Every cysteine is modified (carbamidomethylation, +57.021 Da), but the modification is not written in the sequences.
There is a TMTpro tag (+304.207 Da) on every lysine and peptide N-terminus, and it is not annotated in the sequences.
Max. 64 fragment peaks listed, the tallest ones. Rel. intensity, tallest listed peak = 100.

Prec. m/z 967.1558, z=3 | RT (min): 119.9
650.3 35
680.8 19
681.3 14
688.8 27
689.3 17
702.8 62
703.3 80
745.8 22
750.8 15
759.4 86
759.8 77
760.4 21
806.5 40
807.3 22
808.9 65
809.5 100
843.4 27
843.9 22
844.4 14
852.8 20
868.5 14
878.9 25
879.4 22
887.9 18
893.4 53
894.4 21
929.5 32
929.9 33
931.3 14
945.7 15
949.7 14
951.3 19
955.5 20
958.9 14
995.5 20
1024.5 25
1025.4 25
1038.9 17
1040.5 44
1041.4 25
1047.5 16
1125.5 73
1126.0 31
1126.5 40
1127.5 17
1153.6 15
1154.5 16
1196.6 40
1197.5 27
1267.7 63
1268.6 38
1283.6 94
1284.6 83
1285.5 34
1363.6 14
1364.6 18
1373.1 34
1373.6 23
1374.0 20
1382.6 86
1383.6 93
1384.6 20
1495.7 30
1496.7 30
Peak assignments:
mz,ion
650.3,y(5)
806.5,y(7) +GV
893.4,y(8) +S
1024.5,y(9) +M
1125.5,y(10) +T
1196.6,y(11) +A
1283.6,y(12) +S
1382.6,y(13) +V
1495.7,y(14) +L
868.5,b(5)
1040.5,b(7) +GD
1153.6,b(8) +L
1267.7,b(9) +N
703.3,b(10)^2 +H
759.4,b(11)^2 +L
808.9,b(12)^2 +V
887.9,b(14)^2 +SA
1047.5,b(17)^2 +TMS
1126.0,b(19)^2 +GV
843.4,b(13)-H2O^2
807.3,y(7) iso1
894.4,y(8) iso1
1041.4,b(7) iso1
1197.5,y(11) iso1
1268.6,b(9) iso1
1284.6,y(12) iso1
1383.6,y(13) iso1
1496.7,y(14) iso1
Assignment: TTPTYGDLNHLVSATMSGVTTCLR, probability 0.99
PTMs: only the fixed ones
Elemental formula: C117[13C]7H204N32[15N]2O41S2
Matched intensity: 58%
Bonds covered: 13 of 23
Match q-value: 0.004
Neutral mass: 2898.446 Da
Peptide ends: one end was not made by the enzyme

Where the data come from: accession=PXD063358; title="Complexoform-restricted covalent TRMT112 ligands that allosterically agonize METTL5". Source organism: Homo sapiens. Recorded for this sample: strain: Ramos; material: cells; extract: streptavidin enrichment of probe-labelled proteins (protein-directed ABPP); method: TMT multiplex, MS3, Orbitrap; multiplexed conditions: DMSO or competitors FWG-1A, FWG-1B, FWG-2A, FWG-2B (50 µM, 3 h) followed by alkyne probes FWG-3A, FWG-3B, FWG-4A, FWG-4B (10 µM, 1 h); fraction: 10. The protein sample was treated with trypsin for digestion. Peptides were fragmented with CID. Fragments were measured at unit resolution, so match them within 0.5 m/z.